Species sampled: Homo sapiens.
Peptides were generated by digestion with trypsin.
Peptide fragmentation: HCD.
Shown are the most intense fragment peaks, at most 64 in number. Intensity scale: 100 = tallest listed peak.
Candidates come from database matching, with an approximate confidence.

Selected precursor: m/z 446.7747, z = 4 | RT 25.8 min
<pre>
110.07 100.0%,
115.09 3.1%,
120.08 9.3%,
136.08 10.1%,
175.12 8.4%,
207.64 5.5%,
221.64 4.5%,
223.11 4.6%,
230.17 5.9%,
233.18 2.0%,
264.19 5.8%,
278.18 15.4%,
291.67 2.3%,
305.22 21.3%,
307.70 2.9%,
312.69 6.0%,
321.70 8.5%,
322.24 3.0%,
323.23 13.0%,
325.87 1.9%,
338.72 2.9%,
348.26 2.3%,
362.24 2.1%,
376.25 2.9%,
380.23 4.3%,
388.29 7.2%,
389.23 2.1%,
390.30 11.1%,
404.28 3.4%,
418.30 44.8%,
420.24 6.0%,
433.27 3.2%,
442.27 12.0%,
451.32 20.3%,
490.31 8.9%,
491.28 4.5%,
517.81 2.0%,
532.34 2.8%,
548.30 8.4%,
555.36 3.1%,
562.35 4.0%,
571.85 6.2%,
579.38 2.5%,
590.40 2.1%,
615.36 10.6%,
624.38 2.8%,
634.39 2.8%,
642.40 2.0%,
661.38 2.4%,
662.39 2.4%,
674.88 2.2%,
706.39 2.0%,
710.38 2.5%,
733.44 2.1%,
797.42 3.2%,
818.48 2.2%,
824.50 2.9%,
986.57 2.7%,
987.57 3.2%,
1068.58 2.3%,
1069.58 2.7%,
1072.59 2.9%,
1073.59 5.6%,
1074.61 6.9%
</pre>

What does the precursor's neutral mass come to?
1783.070 Da, which is the difference m/z − 1.00728 multiplied by 4.

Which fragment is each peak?
451.32 y1+ +K(+304.21) | 490.31 y6++ | 571.85 y7++ +Y | 615.36 y8++ +S | 418.30 b1+ +(+304.21)-L | 555.36 b2+ +H | 278.18 b2++ | 642.40 b3+ +S | 321.70 b3++ | 590.40 y2-NH3+ | 674.88 y9-H2O++ | 624.38 b3-H2O+ | 312.69 b3-H2O++ | 390.30 a1+ | 442.27 prec-H2O++++ | 110.07 imm. H | 136.08 imm. Y | 305.22 tag ion

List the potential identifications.
(+304.21)-LHSYATSIRK(+304.21)
Confidence: 0.95
Alternative assignments: none found

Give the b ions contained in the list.
b1, b2 and b3.

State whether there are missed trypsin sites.
missed=1; after R9.

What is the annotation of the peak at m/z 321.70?
The peak at m/z 321.70 belongs to b3++, i.e. the first 3 residues (LHS), charge 2+.